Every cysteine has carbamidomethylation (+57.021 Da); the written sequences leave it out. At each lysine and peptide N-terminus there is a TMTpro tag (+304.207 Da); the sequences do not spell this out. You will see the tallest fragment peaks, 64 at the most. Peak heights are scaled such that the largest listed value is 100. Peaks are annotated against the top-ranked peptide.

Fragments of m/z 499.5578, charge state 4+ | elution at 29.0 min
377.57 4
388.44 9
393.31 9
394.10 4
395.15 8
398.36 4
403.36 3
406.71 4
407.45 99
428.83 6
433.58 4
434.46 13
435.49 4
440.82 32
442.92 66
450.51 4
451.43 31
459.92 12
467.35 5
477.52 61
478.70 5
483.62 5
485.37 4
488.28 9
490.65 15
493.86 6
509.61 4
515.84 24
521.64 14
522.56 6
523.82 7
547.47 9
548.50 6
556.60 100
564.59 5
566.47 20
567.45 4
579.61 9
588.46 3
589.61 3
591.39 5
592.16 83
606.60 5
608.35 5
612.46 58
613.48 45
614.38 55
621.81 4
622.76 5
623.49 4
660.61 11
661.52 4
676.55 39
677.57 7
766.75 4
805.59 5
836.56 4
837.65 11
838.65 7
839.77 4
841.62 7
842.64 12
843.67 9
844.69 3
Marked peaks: {"y1": 451.43, "y2": 566.47, "y4^2": 556.60, "y5^2": 592.16, "y5^3": 395.15, "y6^2": 660.61, "y6^3": 440.82, "y8^3": 521.64, "b2": 547.47, "b3": 676.55, "b4^2": 407.45, "b5^2": 442.92, "b7^3": 477.52, "y2 13C": 567.45, "b3 13C": 677.57}
Peptide candidates:
1. EIEHALKDK	0.99
Elemental formula: C71[13C]21H154N16[15N]6O25
Monoisotopic mass: 1994.1982 Da
Mass error: +1.9 ppm
Explained intensity: 56%
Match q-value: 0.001
Organism: Homo sapiens
Residues the ladder does not order: L6-K7

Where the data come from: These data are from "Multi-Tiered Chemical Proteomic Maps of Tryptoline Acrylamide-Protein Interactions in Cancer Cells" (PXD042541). Derived from Homo sapiens. Sample conditions: strain: Ramos; material: cells. Digestion: trypsin. Spectra were acquired by CID fragmentation. Fragment m/z values are accurate only to about 0.5.